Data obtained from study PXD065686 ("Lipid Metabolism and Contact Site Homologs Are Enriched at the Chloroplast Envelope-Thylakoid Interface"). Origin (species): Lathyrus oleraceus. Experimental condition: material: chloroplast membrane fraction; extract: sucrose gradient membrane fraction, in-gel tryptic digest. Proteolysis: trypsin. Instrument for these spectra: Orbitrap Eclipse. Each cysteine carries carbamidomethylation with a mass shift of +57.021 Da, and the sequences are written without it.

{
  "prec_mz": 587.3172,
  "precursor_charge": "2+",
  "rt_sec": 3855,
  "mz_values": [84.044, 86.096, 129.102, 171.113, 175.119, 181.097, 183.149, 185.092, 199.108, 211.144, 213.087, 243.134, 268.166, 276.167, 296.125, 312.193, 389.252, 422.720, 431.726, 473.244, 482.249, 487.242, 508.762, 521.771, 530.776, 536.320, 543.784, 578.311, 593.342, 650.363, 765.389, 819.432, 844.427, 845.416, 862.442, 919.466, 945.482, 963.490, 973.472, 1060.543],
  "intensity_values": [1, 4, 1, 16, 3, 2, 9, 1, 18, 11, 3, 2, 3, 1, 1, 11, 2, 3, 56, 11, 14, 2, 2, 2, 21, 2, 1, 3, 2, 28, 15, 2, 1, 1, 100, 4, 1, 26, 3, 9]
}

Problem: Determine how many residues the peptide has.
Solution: Residues: 11.

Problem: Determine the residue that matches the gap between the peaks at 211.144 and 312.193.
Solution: Between the peaks lies a gap of 101.049, matching threonine (T), for which the residue mass is 101.048.

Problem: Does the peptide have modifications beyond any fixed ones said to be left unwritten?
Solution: No modifications to list.

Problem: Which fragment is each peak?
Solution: 86.096 = immonium L/I | 171.113 = internal-PT-CO | 175.119 = y1+ | 181.097 = internal-PT-H2O | 183.149 = a2+ | 185.092 = internal-PD-CO | 199.108 = internal-PT | 211.144 = b2+ | 213.087 = internal-PD | 276.167 = y2+ | 312.193 = b3+ | 389.252 = y3+ | 422.720 = y8-H2O++ | 431.726 = y8++ | 473.244 = y9-H2O++ | 482.249 = y9++ | 521.771 = y10-H2O++ | 530.776 = y10++ | 536.320 = y4+ | 578.311 = precursor-H2O++ | 593.342 = y5+ | 650.363 = y6+ | 765.389 = y7+ | 844.427 = y8-H2O+ | 845.416 = y8-NH3+ | 862.442 = y8+ | 945.482 = y9-H2O+ | 963.490 = y9+ | 1060.543 = y10+

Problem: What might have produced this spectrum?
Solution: IPTPDGGFLTR (99%)

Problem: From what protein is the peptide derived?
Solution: Violaxanthin de-epoxidase (KIW84_030223, A0A9D4XP18, Pisum sativum), residues 261 to 271.

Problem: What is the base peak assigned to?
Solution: The peak at m/z 862.442 is assigned to y8+, which represents the last 8 residues (PDGGFLTR), charge 1+.